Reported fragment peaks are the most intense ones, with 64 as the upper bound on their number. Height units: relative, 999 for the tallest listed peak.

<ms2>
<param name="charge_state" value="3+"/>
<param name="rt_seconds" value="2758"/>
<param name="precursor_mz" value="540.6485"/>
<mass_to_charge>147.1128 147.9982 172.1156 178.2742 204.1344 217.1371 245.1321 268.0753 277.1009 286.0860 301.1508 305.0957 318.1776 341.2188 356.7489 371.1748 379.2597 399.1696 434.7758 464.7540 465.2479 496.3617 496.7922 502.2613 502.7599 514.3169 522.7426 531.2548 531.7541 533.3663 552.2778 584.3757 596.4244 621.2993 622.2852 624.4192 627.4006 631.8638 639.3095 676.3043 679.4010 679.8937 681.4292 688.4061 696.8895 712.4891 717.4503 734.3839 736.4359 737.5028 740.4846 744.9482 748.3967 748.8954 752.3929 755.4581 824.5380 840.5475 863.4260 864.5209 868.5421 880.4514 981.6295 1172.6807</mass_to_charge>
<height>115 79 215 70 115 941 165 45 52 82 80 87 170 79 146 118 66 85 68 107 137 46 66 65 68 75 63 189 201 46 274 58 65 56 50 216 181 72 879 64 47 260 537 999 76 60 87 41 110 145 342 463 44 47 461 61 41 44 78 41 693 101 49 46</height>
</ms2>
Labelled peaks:
147.1128: y1
204.1344: y2
318.1776: y3
465.2479: y4
552.2778: y5
639.3095: y6
752.3929: y7
880.4514: y8
631.8638: y11++
688.4061: y12++
744.9482: y13++
245.1321: b2
514.3169: b4
627.4006: b5
740.4846: b6
868.5421: b7
434.7758: b7++
981.6295: b8
301.1508: y3-NH3
621.2993: y6-H2O
622.2852: y6-NH3
734.3839: y7-H2O
863.4260: y8-NH3
679.4010: y12-H2O++
679.8937: y12-NH3++
736.4359: y13-NH3++
217.1371: a2
712.4891: a6
840.5475: a7
496.3617: int ILRL
Sequences that fit:
#1 MILRLLQISSFNGK [99%]
Modified residues: none; Neutral mass: 1618.924 Da; Residues whose order the peaks leave open: none

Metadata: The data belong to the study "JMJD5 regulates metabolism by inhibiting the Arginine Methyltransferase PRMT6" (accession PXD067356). Organisms in this study: Homo sapiens and Mus musculus. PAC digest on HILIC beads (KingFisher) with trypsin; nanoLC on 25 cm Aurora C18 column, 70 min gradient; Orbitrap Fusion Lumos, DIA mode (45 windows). Conditions of this sample: genotype: JMJD5 catalytically dead mutant. The proteins underwent trypsin digestion. How were the spectra acquired? On Orbitrap Fusion Lumos, using HCD.